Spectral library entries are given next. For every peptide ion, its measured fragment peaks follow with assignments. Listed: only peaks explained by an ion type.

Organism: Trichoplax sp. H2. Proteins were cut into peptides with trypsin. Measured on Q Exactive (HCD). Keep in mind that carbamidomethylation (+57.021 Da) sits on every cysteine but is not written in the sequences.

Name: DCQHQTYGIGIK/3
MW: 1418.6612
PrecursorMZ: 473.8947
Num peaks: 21
101.071 11 imm Q
110.071 36 imm H
129.102 90 y1-H2O
130.086 57 y1-NH3
136.076 100 imm Y
147.112 90 y1
228.133 10 internal-GIG
242.185 10 y2-H2O
248.070 6 a2
260.196 37 y2
262.086 5 b4-H2O^2
276.063 8 b2
317.218 49 y3
430.298 6 y4
487.326 43 y5
508.775 9 y9^2
563.799 7 y10-H2O^2
564.296 10 y10-NH3^2
650.383 10 y6
751.446 6 y7
862.472 7 y8-NH3
Probability: 0.99

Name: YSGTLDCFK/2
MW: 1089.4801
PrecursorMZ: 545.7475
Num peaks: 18
84.081 10 imm K-NH3
86.097 35 imm L/I
120.081 7 imm F
129.102 17 y1-H2O
130.086 6 y1-NH3
136.076 100 imm Y
147.112 8 y1
223.108 26 a2
233.093 5 b2-H2O
251.101 10 b2
290.110 2 b3-H2O
294.180 2 y2
411.693 1 y7-H2O^2
454.210 7 y3
569.235 8 y4
682.322 6 y5
840.388 11 y7
927.427 9 y8
Probability: 0.99

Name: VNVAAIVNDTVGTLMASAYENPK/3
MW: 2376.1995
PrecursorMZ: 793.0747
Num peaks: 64
171.113 5 internal-VA
175.090 5 internal-MA-CO
185.128 4 internal-AI
186.123 9 a2
187.144 5 internal-TL-CO
197.092 12 b2-NH3
197.129 4 internal-TL-H2O
203.085 4 internal-MA
214.118 100 b2
215.139 4 internal-TL
217.137 5 internal-LM-CO
226.155 11 y2-H2O
230.077 4 internal-ND
242.149 8 internal-VAA
244.165 46 y2
245.132 4 internal-LM
256.165 6 internal-AAI
285.156 16 internal-NVA
293.113 4 internal-YE
296.160 4 b3-NH3
313.116 10 internal-NDT-H2O
313.186 46 b3
329.145 5 internal-VND
331.125 4 internal-NDT
340.200 3 y3-H2O
341.181 13 y3-NH3
355.233 8 internal-VAAI
356.192 27 internal-NVAA
356.231 3 a4
358.208 40 y3
367.198 5 b4-NH3
384.225 15 b4
407.156 5 internal-YEN
427.267 7 a5
430.192 7 internal-VNDT
438.235 16 b5-NH3
455.260 31 b5
487.253 16 y4
540.350 4 a6
551.318 14 b6-NH3
568.345 50 b6
632.303 3 y5-H2O
650.310 41 y5
667.420 11 b7
721.350 31 y6
808.382 67 y7
861.407 5 y8-H2O
879.420 69 y8
896.487 5 b9
979.518 7 b10-H2O
992.458 4 y9-H2O
997.532 7 b10
1010.459 61 y9
1078.586 4 b11-H2O
1079.579 5 b11-NH3
1096.596 4 b11
1123.545 14 y10
1224.587 7 y11
1236.658 11 b13-H2O
1254.668 4 b13
1263.607 10 y12-H2O
1281.614 27 y12
1362.670 3 y13-H2O
1380.690 5 y13
Probability: 0.99

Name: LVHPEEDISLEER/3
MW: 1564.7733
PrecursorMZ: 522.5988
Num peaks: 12
110.071 89 imm H
158.092 12 y1-NH3
175.119 91 y1
185.165 28 a2
304.160 58 y2
332.205 13 b3-H2O
350.218 58 b3
433.203 78 y3
471.173 14 internal-PEED
546.289 74 y4
633.318 99 y5
820.380 100 b7
Probability: 0.99

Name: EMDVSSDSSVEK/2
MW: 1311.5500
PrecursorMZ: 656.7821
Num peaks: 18
187.107 37 internal-VS
233.095 31 a2
243.079 38 b2-H2O
247.075 5 internal-MD
261.090 5 b2
276.155 16 y2
358.107 51 b3-H2O
375.223 4 y3
376.116 9 b3
457.176 4 b4-H2O
544.209 5 b5-H2O
549.283 19 y5
664.310 5 y6
751.344 23 y7
820.360 8 y8-H2O
838.378 100 y8
937.442 20 y9
1052.462 21 y10
Probability: 0.99